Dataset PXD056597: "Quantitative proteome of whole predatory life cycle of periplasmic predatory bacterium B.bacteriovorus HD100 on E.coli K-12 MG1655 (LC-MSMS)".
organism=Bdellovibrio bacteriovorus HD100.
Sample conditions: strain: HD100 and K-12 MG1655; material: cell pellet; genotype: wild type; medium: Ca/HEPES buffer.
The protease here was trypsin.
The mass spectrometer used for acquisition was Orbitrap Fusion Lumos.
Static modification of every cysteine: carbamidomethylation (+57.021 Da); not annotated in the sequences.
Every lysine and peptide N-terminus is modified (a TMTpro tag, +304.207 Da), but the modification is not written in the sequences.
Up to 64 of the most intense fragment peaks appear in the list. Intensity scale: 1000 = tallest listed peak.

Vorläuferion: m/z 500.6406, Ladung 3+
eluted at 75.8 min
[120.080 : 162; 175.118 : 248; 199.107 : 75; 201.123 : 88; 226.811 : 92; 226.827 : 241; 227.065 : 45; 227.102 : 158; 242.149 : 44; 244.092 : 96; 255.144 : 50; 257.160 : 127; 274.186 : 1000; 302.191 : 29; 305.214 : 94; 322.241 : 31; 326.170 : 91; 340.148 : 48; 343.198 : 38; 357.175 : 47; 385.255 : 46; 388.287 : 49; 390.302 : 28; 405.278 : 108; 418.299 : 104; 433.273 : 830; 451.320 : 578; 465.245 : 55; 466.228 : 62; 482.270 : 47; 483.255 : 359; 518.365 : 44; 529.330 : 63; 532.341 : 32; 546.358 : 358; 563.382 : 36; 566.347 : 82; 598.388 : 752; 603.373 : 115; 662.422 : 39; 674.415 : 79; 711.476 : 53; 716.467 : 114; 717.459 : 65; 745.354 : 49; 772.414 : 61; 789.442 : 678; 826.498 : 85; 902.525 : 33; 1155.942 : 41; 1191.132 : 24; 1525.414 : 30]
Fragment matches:
- 451.32: y1 +K
- 598.39: y2 +F
- 711.48: y3 +I
- 826.50: y4 +D
- 433.27: b1 +Q
- 546.36: b2 +L
- 674.42: b3 +Q
- 789.44: b4 +D
- 902.53: b5 +I
- 529.33: b2-NH3
- 772.41: b4-NH3
- 405.28: a1
- 518.37: a2
- 242.15: internal LQ
- 244.09: internal QD
- 357.18: internal LQD
- 120.08: imm. F
- 305.21: intact tag
Sequence: QLQDIFK, probability 98%
Mods: only the fixed ones | Chemical formula: C57[13C]14H116N12[15N]4O18 | Theoretical neutral mass: 1498.9005 Da | Backbone bonds with an ion: 6 of 6 | Species: Bdellovibrio bacteriovorus | Residues the ladder does not order: none